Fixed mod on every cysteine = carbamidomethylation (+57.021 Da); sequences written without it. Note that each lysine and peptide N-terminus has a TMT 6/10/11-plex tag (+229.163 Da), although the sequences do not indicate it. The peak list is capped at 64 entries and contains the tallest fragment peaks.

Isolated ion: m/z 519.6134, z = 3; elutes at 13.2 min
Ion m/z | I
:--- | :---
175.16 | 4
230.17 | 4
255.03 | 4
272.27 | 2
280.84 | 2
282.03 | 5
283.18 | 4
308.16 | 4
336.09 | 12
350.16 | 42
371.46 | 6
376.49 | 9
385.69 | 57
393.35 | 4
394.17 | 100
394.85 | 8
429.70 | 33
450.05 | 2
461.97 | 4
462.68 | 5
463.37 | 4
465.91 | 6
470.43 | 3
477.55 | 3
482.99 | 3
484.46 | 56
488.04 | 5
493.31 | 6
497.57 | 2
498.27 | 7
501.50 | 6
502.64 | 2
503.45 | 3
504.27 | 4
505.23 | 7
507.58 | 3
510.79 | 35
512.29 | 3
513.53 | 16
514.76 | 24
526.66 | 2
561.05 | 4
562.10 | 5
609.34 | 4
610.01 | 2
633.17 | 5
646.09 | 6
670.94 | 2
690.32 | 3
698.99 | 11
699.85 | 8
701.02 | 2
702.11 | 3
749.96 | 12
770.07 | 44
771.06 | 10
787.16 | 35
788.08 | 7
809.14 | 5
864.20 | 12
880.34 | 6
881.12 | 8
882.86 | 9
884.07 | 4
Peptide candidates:
1. ATCHAPGQEK, probability 0.99
Molecular formula: C60[13C]8H111N17[15N]2O20S
Monoisotopic mass: 1555.8183 Da
Error: +0.1 ppm
Explained intensity: 54%
Bonds covered: 5 of 9
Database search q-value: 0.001
Protein: Zinc finger CCCH domain-containing protein 13 (Zc3h13, E9Q784)
Position in protein: 1702-1711
Neutral mass: 1555.818 Da
Fragment annotation:
mz,ion
350.16,b4++
376.49,b5-H2O++
385.69,b5++
394.17,y5++
429.70,y6++
462.68,b7++
498.27,y7++
513.53,parent-H2O+++
526.66,b8++
562.10,b3
633.17,y3
698.99,b4
770.07,b5
771.06,b5 isotope
787.16,y5
788.08,y5 isotope

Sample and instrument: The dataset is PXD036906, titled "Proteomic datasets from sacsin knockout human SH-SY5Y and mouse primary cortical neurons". The sample derives from Mus musculus. Proteins were proteolysed with trypsin. Fragmentation technique: CID. Fragment masses are of low resolution, good to about 0.5 m/z.